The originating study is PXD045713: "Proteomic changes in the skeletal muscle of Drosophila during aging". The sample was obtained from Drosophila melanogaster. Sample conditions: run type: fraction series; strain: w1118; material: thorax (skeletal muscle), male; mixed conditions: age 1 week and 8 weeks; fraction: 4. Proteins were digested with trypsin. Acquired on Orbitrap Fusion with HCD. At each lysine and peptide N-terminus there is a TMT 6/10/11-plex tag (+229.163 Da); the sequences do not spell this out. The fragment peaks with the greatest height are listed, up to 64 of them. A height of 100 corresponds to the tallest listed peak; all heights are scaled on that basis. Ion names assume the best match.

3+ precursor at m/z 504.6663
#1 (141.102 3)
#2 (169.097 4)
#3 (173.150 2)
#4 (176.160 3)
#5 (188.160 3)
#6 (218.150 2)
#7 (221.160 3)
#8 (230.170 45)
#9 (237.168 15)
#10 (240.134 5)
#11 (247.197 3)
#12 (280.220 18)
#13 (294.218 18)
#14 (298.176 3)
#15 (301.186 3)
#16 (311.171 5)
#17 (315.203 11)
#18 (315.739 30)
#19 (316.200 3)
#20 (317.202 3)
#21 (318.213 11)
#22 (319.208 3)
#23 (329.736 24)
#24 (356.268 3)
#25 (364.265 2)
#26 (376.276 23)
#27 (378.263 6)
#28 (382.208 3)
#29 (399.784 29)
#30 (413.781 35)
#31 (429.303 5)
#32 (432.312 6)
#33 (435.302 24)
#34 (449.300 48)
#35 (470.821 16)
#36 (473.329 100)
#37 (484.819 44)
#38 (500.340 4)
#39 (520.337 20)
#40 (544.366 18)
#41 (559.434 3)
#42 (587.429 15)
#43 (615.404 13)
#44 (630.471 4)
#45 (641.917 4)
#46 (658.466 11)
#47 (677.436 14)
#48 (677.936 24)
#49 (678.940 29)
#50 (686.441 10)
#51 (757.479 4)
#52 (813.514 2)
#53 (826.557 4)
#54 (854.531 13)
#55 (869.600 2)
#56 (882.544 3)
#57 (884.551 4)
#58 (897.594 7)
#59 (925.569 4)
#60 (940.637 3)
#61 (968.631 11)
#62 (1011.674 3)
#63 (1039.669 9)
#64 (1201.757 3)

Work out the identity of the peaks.
376.276 = y1+, 473.329 = y2+, 237.168 = y2++, 544.366 = y3+, 615.404 = y4+, 686.441 = y5+, 757.479 = y6+, 854.531 = y7+, 925.569 = y8+, 587.429 = b1+, 294.218 = b1++, 658.466 = b2+, 329.736 = b2++, 378.263 = b3++, 826.557 = b4+, 413.781 = b4++, 897.594 = b5+, 449.300 = b5++, 968.631 = b6+, 484.819 = b6++, 1039.669 = b7+, 520.337 = b7++, 559.434 = a1+, 630.471 = a2+, 869.600 = a5+, 940.637 = a6+, 1011.674 = a7+, 141.102 = internal AP-CO, 169.097 = internal AP, 240.134 = internal APA, 311.171 = internal APAA, 382.208 = internal PAAAA, 230.170 = intact tag

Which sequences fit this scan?
1) KAPAAAAPK (confidence 0.99)

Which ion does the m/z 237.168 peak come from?
mz=237.168; ion=y2++; description=the last 2 residues (PK), charge 2+

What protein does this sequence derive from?
Large ribosomal subunit protein eL22 (RpL22, P50887), residues 92 to 100.

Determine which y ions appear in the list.
y1, y2, y3, y4, y5, y6, y7 and y8.